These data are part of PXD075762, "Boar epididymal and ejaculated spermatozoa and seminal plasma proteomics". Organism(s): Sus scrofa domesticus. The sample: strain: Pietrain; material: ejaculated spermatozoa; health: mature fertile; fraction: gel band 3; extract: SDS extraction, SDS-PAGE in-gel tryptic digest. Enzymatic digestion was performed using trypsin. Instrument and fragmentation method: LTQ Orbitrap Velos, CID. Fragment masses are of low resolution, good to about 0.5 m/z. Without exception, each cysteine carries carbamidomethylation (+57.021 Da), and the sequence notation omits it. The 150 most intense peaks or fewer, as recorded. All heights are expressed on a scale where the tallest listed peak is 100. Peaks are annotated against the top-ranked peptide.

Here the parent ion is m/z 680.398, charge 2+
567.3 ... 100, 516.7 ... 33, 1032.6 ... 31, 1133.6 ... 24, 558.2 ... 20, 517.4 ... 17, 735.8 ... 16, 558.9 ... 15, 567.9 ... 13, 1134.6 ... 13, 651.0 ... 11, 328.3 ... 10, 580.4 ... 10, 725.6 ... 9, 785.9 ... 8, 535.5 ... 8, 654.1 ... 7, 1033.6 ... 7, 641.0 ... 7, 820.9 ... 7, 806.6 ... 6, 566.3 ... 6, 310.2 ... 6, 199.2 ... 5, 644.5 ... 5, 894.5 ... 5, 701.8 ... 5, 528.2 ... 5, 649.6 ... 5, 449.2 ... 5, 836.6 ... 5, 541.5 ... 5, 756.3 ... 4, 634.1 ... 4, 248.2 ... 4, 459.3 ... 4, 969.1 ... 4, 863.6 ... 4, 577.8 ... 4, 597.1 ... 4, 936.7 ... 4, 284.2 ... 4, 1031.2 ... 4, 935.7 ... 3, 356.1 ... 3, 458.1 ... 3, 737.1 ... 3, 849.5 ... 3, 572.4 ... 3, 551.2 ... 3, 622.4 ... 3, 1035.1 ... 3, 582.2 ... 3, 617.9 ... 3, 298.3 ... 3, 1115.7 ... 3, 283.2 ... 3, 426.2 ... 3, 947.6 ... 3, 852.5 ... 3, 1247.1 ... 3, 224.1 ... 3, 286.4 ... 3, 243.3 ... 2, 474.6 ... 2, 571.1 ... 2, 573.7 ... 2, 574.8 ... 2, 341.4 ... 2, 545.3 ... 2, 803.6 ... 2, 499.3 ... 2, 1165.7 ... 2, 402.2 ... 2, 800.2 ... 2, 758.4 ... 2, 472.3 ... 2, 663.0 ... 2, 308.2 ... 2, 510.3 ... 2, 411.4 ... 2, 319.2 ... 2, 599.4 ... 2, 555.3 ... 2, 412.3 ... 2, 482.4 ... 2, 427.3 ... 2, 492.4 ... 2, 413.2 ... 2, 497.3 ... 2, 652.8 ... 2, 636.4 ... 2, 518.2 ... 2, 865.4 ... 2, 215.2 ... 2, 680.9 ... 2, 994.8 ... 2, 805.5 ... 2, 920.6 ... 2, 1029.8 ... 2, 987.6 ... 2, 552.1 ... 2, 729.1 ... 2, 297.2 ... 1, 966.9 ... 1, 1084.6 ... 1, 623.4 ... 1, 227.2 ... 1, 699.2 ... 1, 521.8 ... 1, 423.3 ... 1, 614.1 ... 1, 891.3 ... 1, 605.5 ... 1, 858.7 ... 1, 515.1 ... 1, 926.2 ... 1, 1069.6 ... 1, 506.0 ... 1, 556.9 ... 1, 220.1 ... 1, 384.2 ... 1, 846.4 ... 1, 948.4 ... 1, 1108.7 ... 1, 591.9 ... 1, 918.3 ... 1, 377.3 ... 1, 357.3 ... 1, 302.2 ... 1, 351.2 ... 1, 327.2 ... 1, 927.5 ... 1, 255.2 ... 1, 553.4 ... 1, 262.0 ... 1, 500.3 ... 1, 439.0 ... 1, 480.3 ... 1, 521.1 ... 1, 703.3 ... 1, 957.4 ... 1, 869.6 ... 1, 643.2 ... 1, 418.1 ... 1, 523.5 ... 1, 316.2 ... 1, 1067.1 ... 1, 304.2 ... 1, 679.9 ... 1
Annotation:
- 248.2: y2 +TK
- 622.4: y5 +NIF
- 806.6: y7 +AI
- 1032.6: y9 +PE
- 516.7: y9++
- 1133.6: y10 +T
- 567.3: y10++
- 328.3: b3 +IIT
- 852.5: b8
- 1115.7: y10-H2O
- 310.2: b3-H2O
- 947.6: b9-H2O
- 199.2: a2
- 623.4: y5 13C
- 1033.6: y9 13C
- 1134.6: y10 13C
Match: IITPEAINIFTK
Assignment confidence: 99%
Molecular formula: C64H106N14O18
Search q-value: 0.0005
Measured neutral mass: 1358.781 Da